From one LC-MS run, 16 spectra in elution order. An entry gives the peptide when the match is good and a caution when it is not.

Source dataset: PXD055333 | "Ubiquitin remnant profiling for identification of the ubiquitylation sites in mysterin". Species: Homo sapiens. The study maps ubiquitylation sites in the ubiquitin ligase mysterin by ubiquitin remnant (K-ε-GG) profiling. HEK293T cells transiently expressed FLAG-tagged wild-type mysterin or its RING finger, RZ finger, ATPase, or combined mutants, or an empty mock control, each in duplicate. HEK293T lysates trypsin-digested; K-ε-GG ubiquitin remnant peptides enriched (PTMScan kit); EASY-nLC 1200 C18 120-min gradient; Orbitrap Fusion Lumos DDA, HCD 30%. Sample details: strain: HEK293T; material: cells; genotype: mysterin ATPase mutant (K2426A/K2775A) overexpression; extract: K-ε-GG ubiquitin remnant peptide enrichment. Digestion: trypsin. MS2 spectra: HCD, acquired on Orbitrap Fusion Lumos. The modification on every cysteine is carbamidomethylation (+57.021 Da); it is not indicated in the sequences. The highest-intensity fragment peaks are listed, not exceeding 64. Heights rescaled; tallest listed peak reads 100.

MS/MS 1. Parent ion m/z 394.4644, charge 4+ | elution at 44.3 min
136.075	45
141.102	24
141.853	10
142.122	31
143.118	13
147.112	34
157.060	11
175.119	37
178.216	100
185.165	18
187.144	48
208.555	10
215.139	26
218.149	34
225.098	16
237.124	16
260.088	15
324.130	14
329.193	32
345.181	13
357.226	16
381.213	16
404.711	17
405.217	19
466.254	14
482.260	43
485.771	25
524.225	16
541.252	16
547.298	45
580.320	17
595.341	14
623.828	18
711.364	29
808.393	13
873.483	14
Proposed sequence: ITPSHAMK[GG]ITYAK, probability 99%
Chemical formula: C70H115N19O20S
Calculated monoisotopic mass: 1573.8286 Da
Precursor error: -0.1 ppm
Taxon: Homo sapiens
Measured neutral mass: 1573.828 Da
Assignments:
* 187.14 = a2
* 547.30 = b9^2
* 136.08 = immonium Y
* 482.26 = y4
* 218.15 = y2
* 147.11 = y1
* 215.14 = b2
* 381.21 = y3
* 524.23 = PSHAM internal
* 595.34 = y5

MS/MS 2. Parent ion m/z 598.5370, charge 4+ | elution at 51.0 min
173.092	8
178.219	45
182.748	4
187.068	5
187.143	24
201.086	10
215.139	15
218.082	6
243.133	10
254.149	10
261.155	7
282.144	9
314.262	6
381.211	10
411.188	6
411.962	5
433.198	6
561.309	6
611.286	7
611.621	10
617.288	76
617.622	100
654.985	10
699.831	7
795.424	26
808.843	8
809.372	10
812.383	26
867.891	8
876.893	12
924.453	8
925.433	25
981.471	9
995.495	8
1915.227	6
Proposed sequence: EGLELPEDEEEKK[GG]KMEESK, probability 35%; alternatively EGLELPEDEEEK[GG]KKMEESK, probability 25%; alternatively EGLELPEDEEEKKK[GG]MEESK, probability 20%; alternatively EGLELPEDEEEKKKMEESK[GG], probability 5%
Too few site-determining ions to place the modification firmly.
Measured neutral mass: 2390.119 Da
Assignments for the leading candidate:
* 617.62 = y14^3+i
* 617.29 = y14^3
* 812.38 = y12^2
* 925.43 = y14^2
* 876.89 = y13^2
* 654.99 = y15^3
* 282.14 = b3-H2O
* 173.09 = y3-H2O^2
* 867.89 = y13-H2O^2
* 699.83 = b12^2
* 561.31 = y8^2
* 411.19 = b4-H2O
* 187.07 = b2

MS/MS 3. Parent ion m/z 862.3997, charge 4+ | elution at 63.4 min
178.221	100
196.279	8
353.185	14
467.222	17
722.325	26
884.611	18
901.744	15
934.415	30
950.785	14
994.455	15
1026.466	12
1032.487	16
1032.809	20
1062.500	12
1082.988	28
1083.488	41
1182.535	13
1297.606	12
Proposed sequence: [Gln->pyro-Glu]-QIQNMEQK[GG]GKPTGEVEEMTEKPEMTAEEK, probability 30%; alternatively [Gln->pyro-Glu]-QIQNMEQKGK[GG]PTGEVEEMTEKPEMTAEEK, probability 30%
Too few site-determining ions to place the modification firmly.
Measured neutral mass: 3445.570 Da
Assignments for the leading candidate:
* 1083.49 = y19^2+i
* 934.42 = y8
* 1082.99 = y19^2
* 722.33 = y19^3
* 467.22 = b4
* 353.19 = b3
* 1062.50 = y9

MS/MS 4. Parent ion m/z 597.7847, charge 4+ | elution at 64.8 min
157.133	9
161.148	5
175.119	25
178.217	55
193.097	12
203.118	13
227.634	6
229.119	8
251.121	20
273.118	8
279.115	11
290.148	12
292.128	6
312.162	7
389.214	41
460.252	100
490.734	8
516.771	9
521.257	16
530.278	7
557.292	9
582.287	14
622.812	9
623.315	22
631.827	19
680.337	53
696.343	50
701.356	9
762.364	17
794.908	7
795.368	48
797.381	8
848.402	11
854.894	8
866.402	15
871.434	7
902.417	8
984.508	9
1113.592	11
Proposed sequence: FMK[GG]SKPGAAMVEMADGYAVDR, probability 80%; alternatively FMKSK[GG]PGAAMVEMADGYAVDR, probability 15%
Too few site-determining ions to place the modification firmly.
Taxon: Homo sapiens
Measured neutral mass: 2387.110 Da
Assignments for the leading candidate:
* 460.25 = y4
* 680.34 = y6
* 696.34 = b12^2
* 795.37 = y7
* 389.21 = y3
* 175.12 = y1
* 623.32 = y5
* 251.12 = a2
* 631.83 = b11^2
* 521.26 = b3
* 866.40 = y8
* 582.29 = b10^2
* 290.15 = y2
* 279.12 = b2
* 848.40 = y8-H2O
* 622.81 = b11-H2O^2
* 516.77 = b9^2
* 797.38 = b14^2
* 273.12 = y2-NH3
* 854.89 = b15^2
* 229.12 = VE internal
* 312.16 = y5^2
* 292.13 = GYA internal

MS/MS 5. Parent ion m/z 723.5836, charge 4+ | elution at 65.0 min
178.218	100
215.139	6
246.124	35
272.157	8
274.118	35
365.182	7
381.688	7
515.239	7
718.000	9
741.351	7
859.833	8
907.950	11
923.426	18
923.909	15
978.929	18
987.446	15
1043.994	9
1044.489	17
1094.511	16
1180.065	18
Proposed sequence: SWMEGLTLQDYSEHCK[GG]HNESVVK, probability 50%; alternatively SWMEGLTLQDYSEHCKHNESVVK[GG], probability 10%
Too few site-determining ions to place the modification firmly.
Measured neutral mass: 2890.305 Da
Assignments for the leading candidate:
* 274.12 = b2
* 246.12 = a2
* 978.93 = y15-NH3^2
* 923.43 = y14^2
* 1044.49 = y16^2+i
* 1094.51 = y17^2
* 987.45 = y15^2
* 1043.99 = y16^2
* 272.16 = y5-H2O^2
* 215.14 = LT internal

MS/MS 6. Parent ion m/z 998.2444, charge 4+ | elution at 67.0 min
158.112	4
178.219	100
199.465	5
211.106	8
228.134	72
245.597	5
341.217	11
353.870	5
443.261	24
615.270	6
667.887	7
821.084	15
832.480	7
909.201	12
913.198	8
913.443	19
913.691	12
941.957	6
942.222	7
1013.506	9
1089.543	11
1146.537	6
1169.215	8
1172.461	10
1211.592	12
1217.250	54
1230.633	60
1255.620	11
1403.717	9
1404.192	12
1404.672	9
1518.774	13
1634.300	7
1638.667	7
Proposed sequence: LNIPDTATETQCSVPIQCTDKTDKQEALFK[GG]PQAK, probability 30%; alternatively LNIPDTATETQCSVPIQCTDKTDK[GG]QEALFKPQAK, probability 15%; alternatively LNIPDTATETQCSVPIQCTDK[GG]TDKQEALFKPQAK, probability 15%
Too few site-determining ions to place the modification firmly.
Measured neutral mass: 3988.948 Da
Assignments for the leading candidate:
* 228.13 = b2
* 1230.63 = y20^2
* 1217.25 = y31^3
* 443.26 = y4
* 913.44 = y31^4+i
* 913.69 = y31^4+2i
* 341.22 = b3
* 1403.72 = y23^2
* 211.11 = b2-NH3
* 913.20 = y31^4
* 832.48 = y6

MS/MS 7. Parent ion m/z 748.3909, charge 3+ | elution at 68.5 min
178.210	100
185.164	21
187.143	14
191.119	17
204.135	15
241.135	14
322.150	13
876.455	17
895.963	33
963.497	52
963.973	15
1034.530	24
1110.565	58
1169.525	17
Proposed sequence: AFSK[GG]QASTVVFSDTVVVSEK, probability 60%
Measured neutral mass: 2242.151 Da
Assignments:
* 1110.57 = y10
* 963.50 = y9
* 1034.53 = b9
* 191.12 = a2
* 876.46 = y8

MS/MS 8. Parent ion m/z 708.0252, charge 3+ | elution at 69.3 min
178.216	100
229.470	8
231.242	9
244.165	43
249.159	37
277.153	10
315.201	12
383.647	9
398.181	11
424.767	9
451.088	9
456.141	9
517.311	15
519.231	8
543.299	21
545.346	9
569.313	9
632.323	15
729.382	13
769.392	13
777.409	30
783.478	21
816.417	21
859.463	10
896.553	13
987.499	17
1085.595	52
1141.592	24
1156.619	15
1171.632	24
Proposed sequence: YIYEPWNAPESIQK[GG]AAK, probability 50%; alternatively YIYEPWNAPESIQKAAK[GG], probability 40%
Too few site-determining ions to place the modification firmly.
Taxon: Homo sapiens
Measured neutral mass: 2121.054 Da
Assignments for the leading candidate:
* 1085.60 = y9
* 249.16 = a2
* 777.41 = y13^2
* 543.30 = y9^2
* 1156.62 = y10
* 398.18 = PWN internal
* 277.15 = b2
Apparently also in the isolation window: AYFHLLNQIAPK, 2+, precursor 707.90. Ions: y2 244.17, y3 315.20, b4 519.23, y8 896.55, b8 987.50

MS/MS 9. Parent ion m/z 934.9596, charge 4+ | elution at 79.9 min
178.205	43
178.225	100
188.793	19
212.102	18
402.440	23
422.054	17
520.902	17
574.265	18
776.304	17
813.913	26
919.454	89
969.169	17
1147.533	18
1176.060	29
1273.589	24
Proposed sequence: SGIPLPNESSQYIGPDMLPNPSLNTK[GG]ADDSHTVK, probability 50%; alternatively SGIPLPNESSQYIGPDMLPNPSLNTKADDSHTVK[GG], probability 10%
Too few site-determining ions to place the modification firmly.
Measured neutral mass: 3735.809 Da
Assignments for the leading candidate:
* 919.45 = y16^2
* 1176.06 = y21^2
* 813.91 = y14^2
* 1273.59 = b12

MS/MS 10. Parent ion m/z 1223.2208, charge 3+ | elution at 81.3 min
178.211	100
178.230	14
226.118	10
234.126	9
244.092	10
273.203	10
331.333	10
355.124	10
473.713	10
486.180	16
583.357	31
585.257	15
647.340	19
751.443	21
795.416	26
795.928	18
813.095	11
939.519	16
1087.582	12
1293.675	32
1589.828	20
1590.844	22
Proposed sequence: [Acetyl]-AEQDVENDLLDYDEEEEPQAPQESTPAPPK[GG]K, probability 55%
Measured neutral mass: 3666.641 Da
Assignments:
* 1293.68 = y11
* 583.36 = y4
* 795.42 = y14^2
* 1590.84 = y14+i
* 751.44 = y6
* 1589.83 = y14
* 647.34 = y11^2
* 939.52 = y8
* 486.18 = b4
* 585.26 = b5
* 244.09 = QD internal
* 226.12 = PQ internal

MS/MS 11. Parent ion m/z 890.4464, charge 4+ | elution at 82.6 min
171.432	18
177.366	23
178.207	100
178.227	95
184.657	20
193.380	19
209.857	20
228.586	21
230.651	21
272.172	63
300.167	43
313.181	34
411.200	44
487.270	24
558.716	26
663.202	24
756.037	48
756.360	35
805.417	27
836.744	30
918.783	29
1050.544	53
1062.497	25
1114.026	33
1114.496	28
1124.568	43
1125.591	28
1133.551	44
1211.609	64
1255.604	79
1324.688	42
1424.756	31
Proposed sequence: GPQQPIWK[GG]PFPNQDSDSVVLSGTDSELHIPR, probability 90%
Chemical formula: C157H240N44O51
Calculated monoisotopic mass: 3557.7539 Da
Precursor error: +0.7 ppm
Taxon: Homo sapiens
Measured neutral mass: 3557.756 Da
Assignments:
* 1255.60 = y23^2
* 1211.61 = y11
* 272.17 = y2
* 756.04 = y21^3
* 411.20 = b4
* 1133.55 = y21^2
* 1124.57 = y10
* 1324.69 = y12
* 487.27 = K[GG]PF internal

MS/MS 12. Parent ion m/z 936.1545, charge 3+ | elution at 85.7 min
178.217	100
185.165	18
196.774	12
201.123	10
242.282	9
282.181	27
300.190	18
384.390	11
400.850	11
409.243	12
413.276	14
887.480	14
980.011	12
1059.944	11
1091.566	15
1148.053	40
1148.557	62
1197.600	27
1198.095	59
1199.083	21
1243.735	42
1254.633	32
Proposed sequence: LSVLVDDYQMDFHPSPVVLK[GG]VYK, probability 90%
Chemical formula: C130H200N30O37S
Calculated monoisotopic mass: 2805.4411 Da
Precursor error: +0.2 ppm
Taxon: Homo sapiens
Measured neutral mass: 2805.442 Da
Assignments:
* 1148.56 = y18^2+i
* 1198.10 = y19^2+i
* 1243.74 = y10
* 1148.05 = y18^2
* 1197.60 = y19^2
* 282.18 = b3-H2O
* 300.19 = b3
* 887.48 = y14^2
* 413.28 = b4
* 409.24 = y3
* 201.12 = b2

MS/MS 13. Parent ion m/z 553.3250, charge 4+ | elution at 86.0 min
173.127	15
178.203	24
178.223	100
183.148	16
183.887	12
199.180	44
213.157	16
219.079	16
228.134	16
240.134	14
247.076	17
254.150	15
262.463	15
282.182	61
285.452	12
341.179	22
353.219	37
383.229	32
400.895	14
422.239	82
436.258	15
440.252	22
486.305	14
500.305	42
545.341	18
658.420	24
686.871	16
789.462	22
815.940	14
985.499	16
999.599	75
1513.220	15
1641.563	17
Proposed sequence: LLDMVGK[GG]VQIPIMLVGNKK, probability 60%
Measured neutral mass: 2209.271 Da
Assignments:
* 999.60 = y9
* 199.18 = a2
* 500.31 = y9^2
* 658.42 = y6
* 789.46 = y7
* 545.34 = y5

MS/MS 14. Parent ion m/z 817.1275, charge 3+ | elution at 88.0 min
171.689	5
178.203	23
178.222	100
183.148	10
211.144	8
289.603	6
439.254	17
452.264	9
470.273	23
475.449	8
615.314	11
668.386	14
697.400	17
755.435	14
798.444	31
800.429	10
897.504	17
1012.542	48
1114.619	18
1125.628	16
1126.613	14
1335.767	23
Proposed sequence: ISSLVK[GG]DASVPLIDVTNLPTPR, probability 90%
Chemical formula: C108H185N29O35
Calculated monoisotopic mass: 2448.3588 Da
Precursor error: +0.8 ppm
Taxon: Homo sapiens
Measured neutral mass: 2448.361 Da
Assignments:
* 1012.54 = y9
* 798.44 = y7
* 1335.77 = y12
* 470.27 = y4
* 1114.62 = b10
* 439.25 = PLID internal
* 697.40 = y6
* 1125.63 = y10
* 668.39 = y12^2
* 183.15 = PL-CO internal
* 452.26 = y4-H2O
* 211.14 = PL internal

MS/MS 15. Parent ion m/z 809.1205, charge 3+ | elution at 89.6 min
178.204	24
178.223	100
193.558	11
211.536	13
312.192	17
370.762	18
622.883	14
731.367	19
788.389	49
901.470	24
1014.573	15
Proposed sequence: VSPLTPK[GG]LFNSLLLGPTASNNK, probability 60%
Measured neutral mass: 2424.340 Da
Assignments:
* 788.39 = y8
* 901.47 = y9
* 731.37 = y7
* 312.19 = PLT internal
* 1014.57 = y10

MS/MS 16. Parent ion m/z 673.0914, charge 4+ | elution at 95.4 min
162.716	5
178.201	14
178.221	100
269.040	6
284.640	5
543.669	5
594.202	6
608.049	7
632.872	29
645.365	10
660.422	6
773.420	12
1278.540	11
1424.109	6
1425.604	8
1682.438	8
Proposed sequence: FSEAEHWLDYFPPLAIQDLK[GG]R, probability 60%
Measured neutral mass: 2688.336 Da
Assignments:
* 632.87 = y10^2
* 773.42 = y5
* 1278.54 = b10
* 645.37 = y4
* 1425.60 = b11